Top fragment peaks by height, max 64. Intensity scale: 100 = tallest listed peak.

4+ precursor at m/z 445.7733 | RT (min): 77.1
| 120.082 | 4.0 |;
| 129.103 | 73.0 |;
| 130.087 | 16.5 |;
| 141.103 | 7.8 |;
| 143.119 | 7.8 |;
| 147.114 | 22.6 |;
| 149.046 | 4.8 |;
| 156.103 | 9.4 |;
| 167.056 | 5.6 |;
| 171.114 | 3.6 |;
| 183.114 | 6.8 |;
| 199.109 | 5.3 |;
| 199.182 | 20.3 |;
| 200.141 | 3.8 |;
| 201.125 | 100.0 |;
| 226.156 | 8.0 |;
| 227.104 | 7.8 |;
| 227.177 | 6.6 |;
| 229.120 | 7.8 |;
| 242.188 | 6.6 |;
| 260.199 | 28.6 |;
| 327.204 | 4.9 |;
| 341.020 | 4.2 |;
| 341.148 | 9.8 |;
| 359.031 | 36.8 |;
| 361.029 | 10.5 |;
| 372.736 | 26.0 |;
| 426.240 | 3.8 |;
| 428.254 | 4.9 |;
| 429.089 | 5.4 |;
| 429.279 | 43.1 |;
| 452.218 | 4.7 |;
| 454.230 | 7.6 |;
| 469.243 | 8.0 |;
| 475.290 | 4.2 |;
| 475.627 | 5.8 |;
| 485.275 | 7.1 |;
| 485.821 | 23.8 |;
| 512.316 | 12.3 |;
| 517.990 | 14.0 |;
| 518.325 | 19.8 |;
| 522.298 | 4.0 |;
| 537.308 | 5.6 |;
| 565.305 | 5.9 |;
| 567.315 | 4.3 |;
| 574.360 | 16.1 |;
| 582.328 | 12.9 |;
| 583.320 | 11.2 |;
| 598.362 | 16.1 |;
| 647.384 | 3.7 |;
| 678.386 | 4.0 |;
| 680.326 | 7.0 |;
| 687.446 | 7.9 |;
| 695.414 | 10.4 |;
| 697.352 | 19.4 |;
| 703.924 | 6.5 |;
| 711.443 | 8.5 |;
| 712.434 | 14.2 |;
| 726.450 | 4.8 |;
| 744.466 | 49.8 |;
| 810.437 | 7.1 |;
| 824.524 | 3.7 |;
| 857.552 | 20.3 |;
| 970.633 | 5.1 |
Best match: DIKPENLLLGLKGELK - 0.99
PTMs: none
Calculated monoisotopic mass: 1779.0506 Da
Matched intensity: 75%
Bond coverage: 10 of 15
Protein match: Aurora kinase B (AURKB, Q96GD4)
Location: 200-215
Organism: Homo sapiens
Precursor neutral mass: 1779.064 Da
Marked peaks:
ion	m/z
y1	147.11
y2	260.20
y5	574.36
y6	687.45
y7	744.47
y7 2+	372.74
y8	857.55
y8 2+	429.28
y9	970.63
y9 2+	485.82
y13 2+	712.43
y13 3+	475.29
y14 3+	517.99
b2	229.12
b6	697.35
b7	810.44
y1-H2O	129.10
y1-NH3	130.09
y2-H2O	242.19
y4-H2O	428.25
y7-H2O	726.45
y13-NH3 2+	703.92
b5-H2O	565.31
b6-NH3	680.33
a2	201.13
int LG-CO	143.12
int LG	171.11
int PE-CO	199.11
int LL-CO	199.18
int KP	226.16
int PE	227.10
int LL	227.18
int PEN	341.15
int PENL	454.23
int KPEN	469.24
int PENLL	567.32
y13 3+ M+1	475.63
y14 3+ M+1	518.33

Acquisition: organism=Homo sapiens. The sample: extract: whole proteome; method: triplex SILAC (light/medium/heavy), basic reversed-phase fractionation, Q Exactive; silac mix: light DMSO, medium lenalidomide 1 uM, heavy lenalidomide 10 uM; fraction: 21. Proteins were subjected to digestion with trypsin. Note that fragmentation was by HCD.